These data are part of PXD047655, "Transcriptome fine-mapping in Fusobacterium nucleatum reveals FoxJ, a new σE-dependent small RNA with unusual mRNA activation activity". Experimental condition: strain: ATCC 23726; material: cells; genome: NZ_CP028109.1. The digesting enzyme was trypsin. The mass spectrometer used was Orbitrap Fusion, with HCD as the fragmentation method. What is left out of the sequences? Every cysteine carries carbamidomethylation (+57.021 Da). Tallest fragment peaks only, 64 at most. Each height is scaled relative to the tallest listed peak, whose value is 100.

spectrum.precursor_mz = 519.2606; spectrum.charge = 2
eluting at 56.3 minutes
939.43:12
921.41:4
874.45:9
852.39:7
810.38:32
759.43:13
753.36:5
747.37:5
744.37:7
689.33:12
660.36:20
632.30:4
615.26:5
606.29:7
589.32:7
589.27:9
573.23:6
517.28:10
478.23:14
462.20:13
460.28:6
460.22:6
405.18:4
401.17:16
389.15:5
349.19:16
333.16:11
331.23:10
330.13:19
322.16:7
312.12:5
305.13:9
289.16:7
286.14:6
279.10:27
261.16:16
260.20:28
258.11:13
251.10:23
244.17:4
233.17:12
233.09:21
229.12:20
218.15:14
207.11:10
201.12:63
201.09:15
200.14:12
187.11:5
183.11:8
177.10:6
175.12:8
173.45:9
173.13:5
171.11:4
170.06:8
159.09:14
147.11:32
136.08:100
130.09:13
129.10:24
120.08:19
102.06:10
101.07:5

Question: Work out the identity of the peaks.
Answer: y1 +K = 147.11, y2 +I = 260.20, y3 +A = 331.23, y4 +E = 460.28, y5 +E = 589.32, y6 +A = 660.36, y7 +V = 759.43, y8 +D = 874.45, b2 +YD = 279.10, y1-H2O = 129.10, y1-NH3 = 130.09, a2 = 251.10, int AEE-H2O = 312.12, int AEE = 330.13, int AEEA = 401.17, immonium E = 102.06, immonium Y = 136.08

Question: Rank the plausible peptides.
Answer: YDVAEEAIK
Posterior probability: 0.99
Apparently also in the isolation window: VEGFQEMAK/2 at m/z 519.75, with y2 = 218.15, b2 = 229.12, b3 = 286.14, y3 = 349.19, y4 = 478.23, y5 = 606.29, y6 = 753.36, y7 = 810.38, y8 = 939.43